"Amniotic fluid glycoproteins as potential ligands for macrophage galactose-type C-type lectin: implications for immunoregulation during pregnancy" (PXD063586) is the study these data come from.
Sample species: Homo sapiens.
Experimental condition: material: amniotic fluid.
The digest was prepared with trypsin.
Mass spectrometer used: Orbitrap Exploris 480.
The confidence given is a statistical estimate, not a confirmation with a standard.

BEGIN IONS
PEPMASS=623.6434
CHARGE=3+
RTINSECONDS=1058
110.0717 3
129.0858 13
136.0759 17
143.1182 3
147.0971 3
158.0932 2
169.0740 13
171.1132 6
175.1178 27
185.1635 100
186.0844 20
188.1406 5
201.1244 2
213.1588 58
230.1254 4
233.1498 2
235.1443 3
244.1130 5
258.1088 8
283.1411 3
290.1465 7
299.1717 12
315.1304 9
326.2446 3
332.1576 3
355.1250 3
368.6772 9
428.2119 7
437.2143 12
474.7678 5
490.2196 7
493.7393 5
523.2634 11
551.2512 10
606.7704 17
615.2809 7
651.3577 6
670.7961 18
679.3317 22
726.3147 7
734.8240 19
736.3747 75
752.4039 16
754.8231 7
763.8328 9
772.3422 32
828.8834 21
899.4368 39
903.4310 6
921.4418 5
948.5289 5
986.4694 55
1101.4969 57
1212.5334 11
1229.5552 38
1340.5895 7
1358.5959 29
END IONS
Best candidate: IVLGQEQDSYGGK[Carbamidomethyl]FDR
Assignment confidence: likely, 70%
Neutral mass: 1867.908 Da
Peak identities: imm(Y) at 136.0759, int(LG-28) at 143.1182, y1-17 at 158.0932, int(LG) at 171.1132, y1 at 175.1178, a2 at 185.1635, b2 at 213.1588, int(QE) at 258.1088, y2 at 290.1465, int(LGQ) at 299.1717, int(GQE) at 315.1304, b3 at 326.2446, int(LGQE) at 428.2119, y3 at 437.2143, y8^2 at 493.7393, y9^2 at 551.2512, y10-17^2 at 606.7704, y10^2 at 615.2809, y11-18^2 at 670.7961, y12-18^2 at 734.8240, y6 at 736.3747, y13-17^2 at 763.8328, y13^2 at 772.3422, y14^2 at 828.8834, y7 at 899.4368, y8 at 986.4694, y9 at 1101.4969, y10-17 at 1212.5334, y10 at 1229.5552, y11-18 at 1340.5895, y11 at 1358.5959